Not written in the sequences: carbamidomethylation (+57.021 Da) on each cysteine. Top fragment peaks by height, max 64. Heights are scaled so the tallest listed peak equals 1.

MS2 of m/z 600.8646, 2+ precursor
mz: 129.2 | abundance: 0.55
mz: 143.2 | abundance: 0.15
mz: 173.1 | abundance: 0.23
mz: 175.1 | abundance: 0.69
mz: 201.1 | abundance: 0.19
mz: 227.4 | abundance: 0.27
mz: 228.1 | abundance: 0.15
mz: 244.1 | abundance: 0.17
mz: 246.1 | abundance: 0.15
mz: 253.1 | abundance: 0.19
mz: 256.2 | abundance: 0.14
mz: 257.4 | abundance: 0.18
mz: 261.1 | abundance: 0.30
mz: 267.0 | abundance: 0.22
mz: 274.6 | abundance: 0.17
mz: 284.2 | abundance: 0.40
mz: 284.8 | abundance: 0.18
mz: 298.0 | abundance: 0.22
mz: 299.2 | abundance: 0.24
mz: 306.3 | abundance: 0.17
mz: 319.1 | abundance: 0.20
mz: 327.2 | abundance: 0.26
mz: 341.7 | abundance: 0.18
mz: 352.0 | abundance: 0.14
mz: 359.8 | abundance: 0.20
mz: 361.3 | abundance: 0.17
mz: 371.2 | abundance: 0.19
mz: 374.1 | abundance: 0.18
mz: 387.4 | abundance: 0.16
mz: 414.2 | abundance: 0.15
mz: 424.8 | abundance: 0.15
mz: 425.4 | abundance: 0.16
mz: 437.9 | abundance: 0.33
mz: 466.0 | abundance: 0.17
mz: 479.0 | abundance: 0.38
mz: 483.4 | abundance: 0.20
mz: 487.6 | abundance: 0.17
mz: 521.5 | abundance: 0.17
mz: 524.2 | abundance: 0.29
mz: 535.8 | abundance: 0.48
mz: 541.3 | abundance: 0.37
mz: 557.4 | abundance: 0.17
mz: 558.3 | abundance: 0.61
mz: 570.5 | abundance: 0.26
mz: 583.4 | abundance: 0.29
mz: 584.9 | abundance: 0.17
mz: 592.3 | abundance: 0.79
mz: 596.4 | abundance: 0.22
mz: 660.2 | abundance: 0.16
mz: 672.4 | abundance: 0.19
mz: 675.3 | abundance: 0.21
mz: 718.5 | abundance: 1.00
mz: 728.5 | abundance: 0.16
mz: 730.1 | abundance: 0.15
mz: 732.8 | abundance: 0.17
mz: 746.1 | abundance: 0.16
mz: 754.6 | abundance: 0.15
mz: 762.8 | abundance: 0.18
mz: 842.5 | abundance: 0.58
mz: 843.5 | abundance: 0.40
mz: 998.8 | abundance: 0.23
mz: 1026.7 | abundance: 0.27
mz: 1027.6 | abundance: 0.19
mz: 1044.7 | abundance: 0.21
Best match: AAALRPYVIAR
ID confidence: 98%
Theoretical neutral mass: 1199.7139 Da
Matched intensity: 34%
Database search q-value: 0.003
Order not shown by the fragments: A3-L4, P6-V8
Identified fragments: 175.1 [y1], 246.1 [y2], 718.5 [y6], 359.8 [y6(2+)], 437.9 [y7(2+)], 143.2 [b2], 327.2 [b4], 483.4 [b5], 842.5 [b8], 1026.7 [b10], 228.1 [y2-H2O], 299.2 [a4], 592.3 [prec-H2O(2+)], 843.5 [b8 M+1], 1027.6 [b10 M+1]

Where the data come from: Sample from Methylorubrum extorquens PA1. Sample details: strain: PA1; material: bacterial cells. The digest was prepared with trypsin. Data were collected with HCD fragmentation on Orbitrap Fusion. Fragment m/z values are accurate only to about 0.5.